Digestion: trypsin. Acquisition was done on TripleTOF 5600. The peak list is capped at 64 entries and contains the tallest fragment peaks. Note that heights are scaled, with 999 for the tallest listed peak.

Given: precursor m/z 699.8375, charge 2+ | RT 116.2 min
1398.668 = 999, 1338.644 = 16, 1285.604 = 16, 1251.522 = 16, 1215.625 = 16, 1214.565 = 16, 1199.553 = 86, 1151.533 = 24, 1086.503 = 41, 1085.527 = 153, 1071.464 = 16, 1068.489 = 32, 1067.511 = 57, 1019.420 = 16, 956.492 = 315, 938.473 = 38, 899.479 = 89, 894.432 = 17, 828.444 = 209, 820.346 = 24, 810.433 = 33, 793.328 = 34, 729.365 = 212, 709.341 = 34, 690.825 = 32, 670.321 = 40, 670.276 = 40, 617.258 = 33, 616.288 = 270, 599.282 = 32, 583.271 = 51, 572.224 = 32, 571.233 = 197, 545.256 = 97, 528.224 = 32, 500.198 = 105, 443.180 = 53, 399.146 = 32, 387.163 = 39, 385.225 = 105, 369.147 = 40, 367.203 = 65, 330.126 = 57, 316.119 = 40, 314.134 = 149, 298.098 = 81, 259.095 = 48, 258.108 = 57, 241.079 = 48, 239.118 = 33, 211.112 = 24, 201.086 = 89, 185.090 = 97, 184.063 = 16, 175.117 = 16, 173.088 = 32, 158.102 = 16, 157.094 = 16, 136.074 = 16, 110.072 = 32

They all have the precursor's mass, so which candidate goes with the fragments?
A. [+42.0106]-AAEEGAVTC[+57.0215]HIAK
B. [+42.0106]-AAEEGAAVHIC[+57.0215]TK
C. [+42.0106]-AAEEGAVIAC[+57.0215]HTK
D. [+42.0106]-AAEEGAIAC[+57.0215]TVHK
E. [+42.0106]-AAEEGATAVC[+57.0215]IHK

Candidate C: [+42.0106]-AAEEGAVIAC[+57.0215]HTK. b and y ion matches: 12 for A, 12 for B, 16 for C, 11 for D and 11 for E.

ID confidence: 99%
Fragment matches: y3 at 385.225; y4 at 545.256; y5 at 616.288; y6 at 729.365; y7 at 828.444; y8 at 899.479; y9 at 956.492; y10 at 1085.527; y11 at 1214.565; y12 at 1285.604; b2 at 185.090; b3 at 314.134; b4 at 443.180; b5 at 500.198; b6 at 571.233; b11 at 1151.533; y3-18 at 367.203; y4-17 at 528.224; y7-18 at 810.433; y9-18 at 938.473; y10-18 at 1067.511; y11-17(2+) at 599.282; p-18(2+) at 690.825; p at 1398.668; internal AE at 201.086; internal EGA at 258.108; internal C[+57.0215]H at 298.098; internal AEE at 330.126; internal C[+57.0215]HT at 399.146; immonium H at 110.072